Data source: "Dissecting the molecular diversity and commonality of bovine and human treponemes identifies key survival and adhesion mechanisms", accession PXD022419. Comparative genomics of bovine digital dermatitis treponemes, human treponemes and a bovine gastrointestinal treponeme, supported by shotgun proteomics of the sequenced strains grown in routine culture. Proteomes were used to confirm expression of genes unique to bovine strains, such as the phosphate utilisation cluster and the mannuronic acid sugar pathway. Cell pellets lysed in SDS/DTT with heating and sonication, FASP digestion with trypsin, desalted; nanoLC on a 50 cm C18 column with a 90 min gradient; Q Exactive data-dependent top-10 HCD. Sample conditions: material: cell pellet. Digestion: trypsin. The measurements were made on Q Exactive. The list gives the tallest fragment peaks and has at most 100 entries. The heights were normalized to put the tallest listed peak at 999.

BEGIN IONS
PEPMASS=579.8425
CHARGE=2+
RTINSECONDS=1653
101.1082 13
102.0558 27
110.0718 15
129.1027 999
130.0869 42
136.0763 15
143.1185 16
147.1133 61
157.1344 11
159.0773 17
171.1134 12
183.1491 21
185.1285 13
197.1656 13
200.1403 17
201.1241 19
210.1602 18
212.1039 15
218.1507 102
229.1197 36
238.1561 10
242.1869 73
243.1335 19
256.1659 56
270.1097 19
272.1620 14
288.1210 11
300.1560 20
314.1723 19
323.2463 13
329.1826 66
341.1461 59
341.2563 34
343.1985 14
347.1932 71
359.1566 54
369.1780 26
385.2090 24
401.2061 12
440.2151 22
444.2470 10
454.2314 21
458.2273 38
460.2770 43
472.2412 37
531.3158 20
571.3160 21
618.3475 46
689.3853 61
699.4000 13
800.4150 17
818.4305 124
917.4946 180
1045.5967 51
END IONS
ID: IKVEASAIEAK, probability 99%
Mods: none
Elemental formula: C51H91N13O17
Theoretical neutral mass: 1157.6656 Da
Precursor error: +4.2 ppm
Intensity explained: 81%
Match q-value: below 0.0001
Order taken from the database: none
Peak labels: 101.1082 [imm(K)]; 102.0558 [imm(E)]; 129.1027 [y1-H2O]; 130.0869 [y1-NH3]; 147.1133 [y1]; 200.1403 [y2-H2O]; 201.1241 [y2-NH3]; 218.1507 [y2]; 242.1869 [b2]; 270.1097 [int EAS-H2O]; 272.1620 [int SAI]; 288.1210 [int EAS]; 300.1560 [int VEA]; 314.1723 [int AIE]; 323.2463 [b3-H2O]; 329.1826 [y3-H2O]; 341.2563 [b3]; 343.1985 [int ASAI]; 347.1932 [y3]; 359.1566 [int EASA]; 385.2090 [int AIEA]; 401.2061 [y8-NH3++]; 460.2770 [y4]; 531.3158 [y5]; 618.3475 [y6]; 689.3853 [y7]; 699.4000 [b7]; 800.4150 [y8-H2O]; 818.4305 [y8]; 917.4946 [y9]; 1045.5967 [y10]